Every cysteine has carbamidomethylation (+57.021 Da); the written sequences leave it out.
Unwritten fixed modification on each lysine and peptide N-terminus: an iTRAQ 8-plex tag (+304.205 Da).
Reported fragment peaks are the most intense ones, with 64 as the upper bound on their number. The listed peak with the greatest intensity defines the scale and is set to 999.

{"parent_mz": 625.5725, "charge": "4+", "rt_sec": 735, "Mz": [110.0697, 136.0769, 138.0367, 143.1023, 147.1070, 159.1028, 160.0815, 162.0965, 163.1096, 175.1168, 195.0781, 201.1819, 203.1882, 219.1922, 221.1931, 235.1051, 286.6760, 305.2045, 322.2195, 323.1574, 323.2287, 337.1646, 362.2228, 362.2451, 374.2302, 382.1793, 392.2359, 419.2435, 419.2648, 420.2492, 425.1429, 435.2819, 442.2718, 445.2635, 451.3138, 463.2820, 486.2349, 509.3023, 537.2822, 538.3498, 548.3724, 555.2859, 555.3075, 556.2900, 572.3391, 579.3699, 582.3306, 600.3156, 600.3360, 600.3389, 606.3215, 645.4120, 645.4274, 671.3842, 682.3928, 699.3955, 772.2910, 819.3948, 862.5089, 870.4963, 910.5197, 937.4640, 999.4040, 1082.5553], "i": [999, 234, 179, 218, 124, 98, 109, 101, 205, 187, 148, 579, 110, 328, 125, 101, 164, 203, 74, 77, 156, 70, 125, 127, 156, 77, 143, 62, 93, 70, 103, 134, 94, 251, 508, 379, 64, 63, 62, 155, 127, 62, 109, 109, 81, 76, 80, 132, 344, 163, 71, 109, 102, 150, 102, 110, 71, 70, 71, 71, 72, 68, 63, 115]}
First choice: GTHVYAFAEHGN[+0.9840]DLGSSK, probability 0.90
Mods: deamidation on N12
Theoretical neutral mass: 2498.2651 Da
Error: -1.7 ppm
Explained intensity: 35%
Cleavages seen: 9 of 17
Residues the ladder does not order: G1-T2, A6-H10, G11-N12, D13-L14, G15-S16
Marked peaks: 110.0697 = H immonium, 136.0769 = Y immonium, 435.2819 = a2, 445.2635 = b2-H2O, 451.3138 = y1, 463.2820 = b2, 538.3498 = y2, 572.3391 = a3, 582.3306 = b3-H2O, 600.3389 = b3, 682.3928 = y4, 699.3955 = b4, 819.3948 = y13++, 910.5197 = y6, 1082.5553 = y8

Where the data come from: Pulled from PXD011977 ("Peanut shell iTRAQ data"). Biological source: Arachis hypogaea. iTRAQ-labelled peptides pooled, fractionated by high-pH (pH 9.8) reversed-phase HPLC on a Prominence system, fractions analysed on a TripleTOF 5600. Sample conditions: run type: fraction series; material: shell; extract: high-pH reversed-phase peptide fraction; itraq channels: mixed treatment conditions. The proteins had been digested by trypsin. Source instrument: TripleTOF 5600.